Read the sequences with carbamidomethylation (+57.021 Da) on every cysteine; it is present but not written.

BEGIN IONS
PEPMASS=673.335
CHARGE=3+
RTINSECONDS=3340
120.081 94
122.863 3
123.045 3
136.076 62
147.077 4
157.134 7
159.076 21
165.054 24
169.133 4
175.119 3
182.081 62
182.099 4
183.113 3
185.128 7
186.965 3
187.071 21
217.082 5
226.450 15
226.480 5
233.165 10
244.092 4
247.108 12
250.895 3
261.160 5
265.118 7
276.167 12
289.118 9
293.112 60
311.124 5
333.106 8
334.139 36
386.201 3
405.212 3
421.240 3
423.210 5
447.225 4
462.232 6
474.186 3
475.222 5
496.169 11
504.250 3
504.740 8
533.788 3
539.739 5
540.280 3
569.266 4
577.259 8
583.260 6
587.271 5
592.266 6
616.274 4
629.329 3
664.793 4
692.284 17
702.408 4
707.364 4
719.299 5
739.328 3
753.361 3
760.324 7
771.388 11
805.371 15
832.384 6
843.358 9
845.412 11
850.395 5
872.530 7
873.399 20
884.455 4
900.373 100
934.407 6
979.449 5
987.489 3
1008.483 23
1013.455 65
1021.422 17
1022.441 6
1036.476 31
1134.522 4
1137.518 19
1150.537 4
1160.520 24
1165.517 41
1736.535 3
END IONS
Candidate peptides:
  AGDTELIAILSELDDADTR - 90%
Molecular formula: C84H140N22O35 | Theoretical neutral mass: 2016.9851 Da | Precursor neutral mass: 2016.983 Da
Fragment ions: y(1) = 175.119 | y(2) = 276.167 | y(4) = 462.232 | y(5) = 577.259 | y(6) = 692.284 | y(7) = 805.371 | y(8) = 934.407 | y(10) = 1134.522 | b(3) = 244.092 | b(5) = 474.186 | b(6) = 587.271 | b(8) = 771.388 | b(9) = 884.455 | y(13)-H2O 2+ = 707.364 | b(6)-H2O = 569.266

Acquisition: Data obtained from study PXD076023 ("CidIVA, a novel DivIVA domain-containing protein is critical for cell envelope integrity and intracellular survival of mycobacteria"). Recorded for this sample: organism: Mycobacterium smegmatis; material: cell lysate immunoprecipitate; treatment: anti-FLAG pull-down; time: 12 h growth. Proteins were digested with trypsin. Fragmentation: HCD; instrument: orbitrap.